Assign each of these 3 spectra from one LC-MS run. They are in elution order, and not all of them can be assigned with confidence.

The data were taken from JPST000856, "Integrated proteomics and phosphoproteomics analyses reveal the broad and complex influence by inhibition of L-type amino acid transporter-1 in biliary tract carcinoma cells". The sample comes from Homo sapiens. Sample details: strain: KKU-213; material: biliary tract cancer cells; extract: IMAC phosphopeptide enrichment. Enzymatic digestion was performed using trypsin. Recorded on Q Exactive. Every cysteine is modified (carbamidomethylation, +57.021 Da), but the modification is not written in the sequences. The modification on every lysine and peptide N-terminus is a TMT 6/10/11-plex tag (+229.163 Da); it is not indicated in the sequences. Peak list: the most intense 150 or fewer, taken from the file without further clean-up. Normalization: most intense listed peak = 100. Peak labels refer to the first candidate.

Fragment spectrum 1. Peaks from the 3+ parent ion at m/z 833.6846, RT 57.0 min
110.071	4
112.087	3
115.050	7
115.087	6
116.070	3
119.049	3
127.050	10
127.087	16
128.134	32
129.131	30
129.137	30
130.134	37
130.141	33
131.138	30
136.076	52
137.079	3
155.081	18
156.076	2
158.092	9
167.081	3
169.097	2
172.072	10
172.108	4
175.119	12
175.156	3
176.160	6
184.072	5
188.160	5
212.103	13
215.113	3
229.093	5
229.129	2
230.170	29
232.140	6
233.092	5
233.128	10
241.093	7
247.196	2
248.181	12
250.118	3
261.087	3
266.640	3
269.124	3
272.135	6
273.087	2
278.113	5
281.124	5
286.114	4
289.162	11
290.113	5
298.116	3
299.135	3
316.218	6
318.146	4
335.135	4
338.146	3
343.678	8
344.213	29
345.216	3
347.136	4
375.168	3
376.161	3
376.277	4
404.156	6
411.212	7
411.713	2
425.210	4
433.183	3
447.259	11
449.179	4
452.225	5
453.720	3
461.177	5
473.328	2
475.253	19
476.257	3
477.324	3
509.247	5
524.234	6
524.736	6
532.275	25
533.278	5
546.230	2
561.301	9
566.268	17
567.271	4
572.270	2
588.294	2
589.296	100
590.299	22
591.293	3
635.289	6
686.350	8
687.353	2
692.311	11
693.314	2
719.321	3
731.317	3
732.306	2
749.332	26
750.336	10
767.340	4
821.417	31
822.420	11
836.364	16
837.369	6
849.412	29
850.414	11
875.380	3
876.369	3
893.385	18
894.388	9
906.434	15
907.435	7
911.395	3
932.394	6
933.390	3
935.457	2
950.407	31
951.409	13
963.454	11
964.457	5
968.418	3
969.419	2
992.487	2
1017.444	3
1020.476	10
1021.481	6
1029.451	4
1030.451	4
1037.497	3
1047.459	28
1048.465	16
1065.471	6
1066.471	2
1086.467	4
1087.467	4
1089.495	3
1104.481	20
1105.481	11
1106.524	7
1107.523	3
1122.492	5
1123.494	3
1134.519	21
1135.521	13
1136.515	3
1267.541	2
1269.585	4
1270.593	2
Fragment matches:
m/z 175.119: y1
m/z 232.140: y2
m/z 289.162: y3
m/z 452.225: y4
m/z 509.247: y5
m/z 566.268: y6
m/z 344.213: b1
m/z 475.253: b2
m/z 532.275: b3
m/z 589.296: b4
m/z 686.350: b5
m/z 849.412: b6
m/z 906.434: b7
m/z 963.454: b8
m/z 1020.476: b9
m/z 1134.519: b10
m/z 158.092: y1-NH3
m/z 215.113: y2-NH3
m/z 272.135: y3-NH3
m/z 635.289: y7-H3PO4
m/z 318.146: y7-H3PO4++
m/z 692.311: y8-H3PO4
m/z 749.332: y9-H3PO4
m/z 375.168: y9-H3PO4++
m/z 836.364: y10-H3PO4
m/z 893.385: y11-H3PO4
m/z 950.407: y12-H3PO4
m/z 1047.459: y13-H3PO4
m/z 524.234: y13-H3PO4++
m/z 1104.481: y14-H3PO4
m/z 1267.541: y15-H3PO4
m/z 572.270: b4-NH3
m/z 316.218: a1
m/z 447.259: a2
m/z 561.301: a4
m/z 821.417: a6
m/z 935.457: a8
m/z 992.487: a9
m/z 1106.524: a10
m/z 115.050: int. GG
m/z 127.087: int. GP-CO
m/z 155.081: int. GP
m/z 172.072: int. GN
m/z 212.103: int. GGP
m/z 229.093: int. GGN
m/z 250.118: int. NY-CO
m/z 269.124: int. GPGG
m/z 278.113: int. NY
m/z 286.114: int. GGGN
m/z 299.135: int. PGGS
m/z 335.135: int. GNY
m/z 546.230: int. PYGGGN
m/z 112.087: Imm-R-NH3
m/z 136.076: Imm-Y
m/z 230.170: cleaved tag
m/z 128.134: reporter
m/z 129.131: reporter
m/z 129.137: reporter
m/z 130.134: reporter
m/z 130.141: reporter
m/z 131.138: reporter
m/z 137.079: Imm-Y M+1
m/z 345.216: b1 M+1
m/z 476.257: b2 M+1
m/z 524.736: y13-H3PO4++ M+1
m/z 533.278: b3 M+1
m/z 567.271: y6 M+1
m/z 590.299: b4 M+1
m/z 687.353: b5 M+1
m/z 693.314: y8-H3PO4 M+1
m/z 750.336: y9-H3PO4 M+1
m/z 822.420: a6 M+1
m/z 837.369: y10-H3PO4 M+1
m/z 850.414: b6 M+1
m/z 894.388: y11-H3PO4 M+1
m/z 907.435: b7 M+1
m/z 951.409: y12-H3PO4 M+1
m/z 964.457: b8 M+1
m/z 1021.481: b9 M+1
m/z 1048.465: y13-H3PO4 M+1
m/z 1105.481: y14-H3PO4 M+1
m/z 1107.523: a10 M+1
m/z 1135.521: b10 M+1
m/z 1136.515: b10 M+2
Ranking:
1. NMGGPYGGGNYGPGGSGGS[+79.9663]GGYGGR (confidence 99%)
Theoretical neutral mass: 2498.0273 Da

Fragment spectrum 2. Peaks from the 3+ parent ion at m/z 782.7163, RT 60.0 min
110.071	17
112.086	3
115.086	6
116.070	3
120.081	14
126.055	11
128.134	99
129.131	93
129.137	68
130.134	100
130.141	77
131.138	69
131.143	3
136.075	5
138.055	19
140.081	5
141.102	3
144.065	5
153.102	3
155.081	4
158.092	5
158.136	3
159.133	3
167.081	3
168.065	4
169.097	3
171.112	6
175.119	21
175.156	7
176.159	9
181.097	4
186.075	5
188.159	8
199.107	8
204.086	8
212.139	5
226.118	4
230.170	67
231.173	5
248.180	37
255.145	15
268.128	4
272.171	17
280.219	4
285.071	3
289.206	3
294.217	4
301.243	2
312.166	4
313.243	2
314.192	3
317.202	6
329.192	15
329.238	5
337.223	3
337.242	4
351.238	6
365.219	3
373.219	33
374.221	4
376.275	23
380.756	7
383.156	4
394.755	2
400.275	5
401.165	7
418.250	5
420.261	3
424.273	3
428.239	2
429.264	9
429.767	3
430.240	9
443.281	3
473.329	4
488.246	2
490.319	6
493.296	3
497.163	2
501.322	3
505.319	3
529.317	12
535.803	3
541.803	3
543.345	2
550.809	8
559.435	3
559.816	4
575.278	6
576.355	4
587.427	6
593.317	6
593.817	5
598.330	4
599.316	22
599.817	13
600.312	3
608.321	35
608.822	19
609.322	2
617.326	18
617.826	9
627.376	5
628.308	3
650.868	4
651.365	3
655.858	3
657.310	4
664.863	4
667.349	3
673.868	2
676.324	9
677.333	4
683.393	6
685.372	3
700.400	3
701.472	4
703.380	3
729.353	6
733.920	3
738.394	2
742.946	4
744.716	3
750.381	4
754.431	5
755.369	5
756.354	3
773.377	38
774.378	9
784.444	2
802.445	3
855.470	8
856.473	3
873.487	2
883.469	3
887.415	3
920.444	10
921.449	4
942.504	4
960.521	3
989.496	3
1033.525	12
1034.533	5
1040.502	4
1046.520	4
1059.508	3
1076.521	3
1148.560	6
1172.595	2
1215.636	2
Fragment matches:
m/z 175.119: y1
m/z 272.171: y2
m/z 373.219: y3
m/z 488.246: y4
m/z 575.278: y5
m/z 676.324: y6
m/z 773.377: y7
m/z 920.444: y8
m/z 1033.525: y9
m/z 1148.560: y10
m/z 587.427: b1
m/z 294.217: b1++
m/z 701.472: b2
m/z 351.238: b2++
m/z 394.755: b3++
m/z 657.310: b7++
m/z 158.092: y1-NH3
m/z 255.145: y2-NH3
m/z 755.369: y7-H2O
m/z 756.354: y7-NH3
m/z 429.264: b4-H3PO4++
m/z 493.296: b5-H3PO4++
m/z 550.809: b6-H3PO4++
m/z 1215.636: b7-H3PO4
m/z 608.321: b7-H3PO4++
m/z 664.863: b8-H3PO4++
m/z 738.394: b9-H3PO4++
m/z 559.435: a1
m/z 401.165: int. PTSD
m/z 112.086: Imm-R-NH3
m/z 120.081: Imm-F
m/z 230.170: cleaved tag
m/z 128.134: reporter
m/z 129.131: reporter
m/z 129.137: reporter
m/z 130.134: reporter
m/z 130.141: reporter
m/z 131.138: reporter
m/z 131.143: reporter
m/z 231.173: cleaved tag M+1
m/z 374.221: y3 M+1
m/z 429.767: b4-H3PO4++ M+1
m/z 608.822: b7-H3PO4++ M+1
m/z 609.322: b7-H3PO4++ M+2
m/z 677.333: y6 M+1
m/z 774.378: y7 M+1
m/z 921.449: y8 M+1
m/z 1034.533: y9 M+1
Ranking:
1. KNSS[+79.9663]QDDLFPTSDTPR (confidence 70%)
2. KNS[+79.9663]SQDDLFPTSDTPR (confidence 30%)

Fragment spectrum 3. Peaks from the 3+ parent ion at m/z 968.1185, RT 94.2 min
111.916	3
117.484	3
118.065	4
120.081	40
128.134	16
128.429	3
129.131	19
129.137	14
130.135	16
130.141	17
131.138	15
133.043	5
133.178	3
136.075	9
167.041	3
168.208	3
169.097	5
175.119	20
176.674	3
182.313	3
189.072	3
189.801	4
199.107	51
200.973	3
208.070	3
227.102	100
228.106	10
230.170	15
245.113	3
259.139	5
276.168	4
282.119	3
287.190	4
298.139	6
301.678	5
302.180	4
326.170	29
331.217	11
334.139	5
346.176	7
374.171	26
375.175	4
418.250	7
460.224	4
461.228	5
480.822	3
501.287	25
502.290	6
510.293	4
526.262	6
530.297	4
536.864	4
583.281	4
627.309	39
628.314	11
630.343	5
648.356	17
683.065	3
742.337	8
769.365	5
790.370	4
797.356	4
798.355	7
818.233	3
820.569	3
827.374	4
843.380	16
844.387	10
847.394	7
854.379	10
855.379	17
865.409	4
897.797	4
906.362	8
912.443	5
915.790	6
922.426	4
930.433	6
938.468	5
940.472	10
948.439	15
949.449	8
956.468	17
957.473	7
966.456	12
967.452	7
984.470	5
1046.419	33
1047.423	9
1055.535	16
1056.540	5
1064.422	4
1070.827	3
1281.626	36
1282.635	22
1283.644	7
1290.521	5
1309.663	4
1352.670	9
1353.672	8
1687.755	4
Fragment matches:
m/z 175.119: y1
m/z 276.168: y2
m/z 526.262: y4
m/z 627.309: y5
m/z 742.337: y6
m/z 843.380: y7
m/z 956.468: y8
m/z 1055.535: y9
m/z 1281.626: y11
m/z 1352.670: y12
m/z 331.217: b1
m/z 418.250: b2
m/z 906.362: b5
m/z 1064.422: b7
m/z 1290.521: b9
m/z 259.139: y2-NH3
m/z 501.287: b3-H3PO4
m/z 648.356: b4-H3PO4
m/z 865.409: b6-H3PO4
m/z 966.456: b7-H3PO4
m/z 1046.419: b7-H2O
m/z 169.097: int. AP
m/z 199.107: int. TP
m/z 227.102: int. PE
m/z 298.139: int. APE
m/z 326.170: int. PEV
m/z 374.171: int. PEF
m/z 120.081: Imm-F
m/z 133.043: Imm-C(cam)
m/z 136.075: Imm-Y
m/z 230.170: cleaved tag
m/z 128.134: reporter
m/z 129.131: reporter
m/z 129.137: reporter
m/z 130.135: reporter
m/z 130.141: reporter
m/z 131.138: reporter
m/z 228.106: int. PE M+1
m/z 375.175: int. PEF M+1
m/z 502.290: b3-H3PO4 M+1
m/z 628.314: y5 M+1
m/z 844.387: y7 M+1
m/z 957.473: y8 M+1
m/z 967.452: b7-H3PO4 M+1
m/z 1047.423: b7-H2O M+1
m/z 1056.540: y9 M+1
m/z 1282.635: y11 M+1
m/z 1283.644: y11 M+2
m/z 1353.672: y12 M+1
Ranking:
1. TST[+79.9663]FCGTPEFLAPEVLTDTSYTR (confidence 95%)
Theoretical neutral mass: 2901.3346 Da